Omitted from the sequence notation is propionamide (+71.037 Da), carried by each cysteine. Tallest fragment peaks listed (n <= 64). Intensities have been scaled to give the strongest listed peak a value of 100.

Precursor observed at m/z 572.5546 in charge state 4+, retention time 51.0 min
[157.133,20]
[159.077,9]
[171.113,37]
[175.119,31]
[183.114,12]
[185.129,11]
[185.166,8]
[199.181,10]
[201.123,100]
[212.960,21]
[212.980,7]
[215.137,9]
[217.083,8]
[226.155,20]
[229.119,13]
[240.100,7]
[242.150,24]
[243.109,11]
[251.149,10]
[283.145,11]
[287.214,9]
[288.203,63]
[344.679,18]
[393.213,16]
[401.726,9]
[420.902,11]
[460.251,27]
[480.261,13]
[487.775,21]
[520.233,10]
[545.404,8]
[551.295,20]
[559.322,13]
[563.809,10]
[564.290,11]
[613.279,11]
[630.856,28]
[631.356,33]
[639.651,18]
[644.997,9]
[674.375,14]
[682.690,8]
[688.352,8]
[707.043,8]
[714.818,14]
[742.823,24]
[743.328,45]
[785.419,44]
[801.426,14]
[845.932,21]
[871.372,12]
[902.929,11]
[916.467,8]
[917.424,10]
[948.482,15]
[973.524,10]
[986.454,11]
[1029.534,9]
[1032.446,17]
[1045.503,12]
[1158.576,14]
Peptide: AVALQNPQAHVIEN(deam)LHAAAYR
Estimated confidence: 98%
Next best: nothing close
Mods: deamidation on N14
Molecular formula: C101H159N31O30
Precursor error: +1.0 ppm
Explained intensity: 23%
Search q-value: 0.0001
From protein: Cytochrome b-c1 complex subunit 2, mitochondrial (UQCRC2, P23004)
Location: 163-183
Ion assignments:
[157.133,20] [none]
[159.077,9] [none]
[171.113,37] [b2]
[175.119,31] [y1]
[183.114,12] [none]
[185.129,11] [none]
[185.166,8] [none]
[199.181,10] [none]
[201.123,100] [none]
[212.960,21] [none]
[212.980,7] [none]
[215.137,9] [none]
[217.083,8] [none]
[226.155,20] [none]
[229.119,13] [none]
[240.100,7] [none]
[242.150,24] [b3]
[243.109,11] [none]
[251.149,10] [none]
[283.145,11] [none]
[287.214,9] [none]
[288.203,63] [none]
[344.679,18] [y6++]
[393.213,16] [none]
[401.726,9] [none]
[420.902,11] [none]
[460.251,27] [none]
[480.261,13] [y4]
[487.775,21] [none]
[520.233,10] [none]
[545.404,8] [none]
[551.295,20] [y5]
[559.322,13] [none]
[563.809,10] [none]
[564.290,11] [y15+++]
[613.279,11] [none]
[630.856,28] [none]
[631.356,33] [none]
[639.651,18] [none]
[644.997,9] [y17+++]
[674.375,14] [none]
[682.690,8] [y18+++]
[688.352,8] [y6]
[707.043,8] [none]
[714.818,14] [none]
[742.823,24] [none]
[743.328,45] [none]
[785.419,44] [none]
[801.426,14] [y7]
[845.932,21] [y15++]
[871.372,12] [none]
[902.929,11] [none]
[916.467,8] [y8]
[917.424,10] [none]
[948.482,15] [none]
[973.524,10] [none]
[986.454,11] [none]
[1029.534,9] [none]
[1032.446,17] [none]
[1045.503,12] [y9]
[1158.576,14] [y10]

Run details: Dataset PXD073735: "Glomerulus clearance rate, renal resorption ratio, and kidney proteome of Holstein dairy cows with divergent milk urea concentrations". Organism of origin: Bos taurus. Sample details: strain: German Holstein; material: kidney cortex and medulla; medium: total mixed ration, 15% crude protein. Digestion enzyme: trypsin. Acquisition instrument: Q Exactive HF.